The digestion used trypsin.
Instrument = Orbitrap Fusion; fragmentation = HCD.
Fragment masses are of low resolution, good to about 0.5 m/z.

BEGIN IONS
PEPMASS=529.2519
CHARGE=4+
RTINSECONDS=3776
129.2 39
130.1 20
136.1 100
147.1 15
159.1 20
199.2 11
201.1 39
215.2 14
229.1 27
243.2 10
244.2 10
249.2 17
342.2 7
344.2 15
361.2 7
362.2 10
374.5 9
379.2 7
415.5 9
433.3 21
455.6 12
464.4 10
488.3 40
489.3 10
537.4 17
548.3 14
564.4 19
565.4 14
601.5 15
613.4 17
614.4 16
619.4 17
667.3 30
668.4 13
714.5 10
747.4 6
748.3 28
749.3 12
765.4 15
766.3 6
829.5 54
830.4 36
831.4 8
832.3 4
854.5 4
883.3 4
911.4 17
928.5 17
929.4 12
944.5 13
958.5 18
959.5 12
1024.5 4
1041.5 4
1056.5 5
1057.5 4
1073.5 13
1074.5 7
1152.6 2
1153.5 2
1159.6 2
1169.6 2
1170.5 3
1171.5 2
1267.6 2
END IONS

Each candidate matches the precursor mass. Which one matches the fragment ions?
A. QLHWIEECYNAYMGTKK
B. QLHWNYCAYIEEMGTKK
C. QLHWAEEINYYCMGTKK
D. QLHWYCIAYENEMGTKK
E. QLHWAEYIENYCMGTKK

E
Matching b and y ions: 7 for A, 6 for B, 9 for C, 8 for D and 16 for E.

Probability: 99%
Ions assigned: 129.2 is y1-H2O, 136.1 is Imm-Y, 147.1 is y1, 159.1 is Imm-W, 361.2 is b3-H2O, 362.2 is b3-NH3, 379.2 is b3, 433.3 is y4, 537.4 is y9^2, 548.3 is b4-NH3, 564.4 is y5, 667.3 is y6, 668.4 is y6 13C, 747.4 is b6-H2O, 748.3 is b6-NH3, 749.3 is b6-NH3 13C, 765.4 is b6, 766.3 is b6 13C, 830.4 is y7, 831.4 is y7 13C, 911.4 is b7-NH3 or b15-H2O^2, 928.5 is b7, 929.4 is b7 13C, 944.5 is y8, 1024.5 is b8-NH3, 1041.5 is b8, 1056.5 is y9-NH3, 1057.5 is y9-NH3 13C, 1073.5 is y9, 1074.5 is y9 13C, 1152.6 is b9-H2O, 1153.5 is b9-NH3, 1170.5 is b9, 1171.5 is b9 13C, 1267.6 is b10-NH3